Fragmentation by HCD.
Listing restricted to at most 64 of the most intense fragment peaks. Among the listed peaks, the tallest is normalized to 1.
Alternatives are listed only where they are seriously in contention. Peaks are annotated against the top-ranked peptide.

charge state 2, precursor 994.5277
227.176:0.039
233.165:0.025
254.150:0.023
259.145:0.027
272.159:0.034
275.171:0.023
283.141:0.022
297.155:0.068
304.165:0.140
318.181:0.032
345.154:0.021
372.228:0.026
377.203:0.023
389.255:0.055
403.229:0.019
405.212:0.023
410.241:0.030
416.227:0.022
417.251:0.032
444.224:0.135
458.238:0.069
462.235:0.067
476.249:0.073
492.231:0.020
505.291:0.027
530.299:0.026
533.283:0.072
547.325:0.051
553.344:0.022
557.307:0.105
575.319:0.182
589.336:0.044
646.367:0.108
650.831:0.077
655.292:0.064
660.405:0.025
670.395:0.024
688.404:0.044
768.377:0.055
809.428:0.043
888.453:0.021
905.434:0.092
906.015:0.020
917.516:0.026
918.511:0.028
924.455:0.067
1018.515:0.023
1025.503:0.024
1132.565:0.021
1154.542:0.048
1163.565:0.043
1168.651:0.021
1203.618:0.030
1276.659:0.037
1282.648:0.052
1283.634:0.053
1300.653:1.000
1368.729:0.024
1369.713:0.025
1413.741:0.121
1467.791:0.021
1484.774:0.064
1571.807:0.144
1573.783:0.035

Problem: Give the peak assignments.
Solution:
* 377.203 = y3
* 492.231 = y4
* 655.292 = y5
* 768.377 = y6
* 905.434 = y7
* 1018.515 = y8
* 1132.565 = y9
* 1300.653 = y11
* 650.831 = y11²⁺
* 1413.741 = y12
* 1484.774 = y13
* 1571.807 = y14
* 304.165 = b3
* 417.251 = b4
* 575.319 = b6
* 688.404 = b7
* 1282.648 = y11-H2O
* 1283.634 = y11-NH3
* 557.307 = b6-H2O
* 670.395 = b7-H2O
* 389.255 = a4
* 547.325 = a6
* 660.405 = a7
* 254.150 = int(ISA-H2O)
* 272.159 = int(ISA)
* 283.141 = int(PAN)
* 318.181 = int(GFI)
* 405.212 = int(GFIS)
* 533.283 = int(PANIH)
* 646.367 = int(PANIHI)

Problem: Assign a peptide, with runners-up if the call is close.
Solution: VGFISAIPANIHIYDTEK [0.99]

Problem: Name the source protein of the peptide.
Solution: Glycylpeptide N-tetradecanoyltransferase 1 (NMT1, P30419), residues 223 to 240.

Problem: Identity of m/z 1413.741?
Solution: mz=1413.741; ion=y12; description=the last 12 residues (IPANIHIYDTEK), charge 1+

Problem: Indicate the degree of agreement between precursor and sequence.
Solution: theoretical_mz=994.5280; error=-0.3 ppm.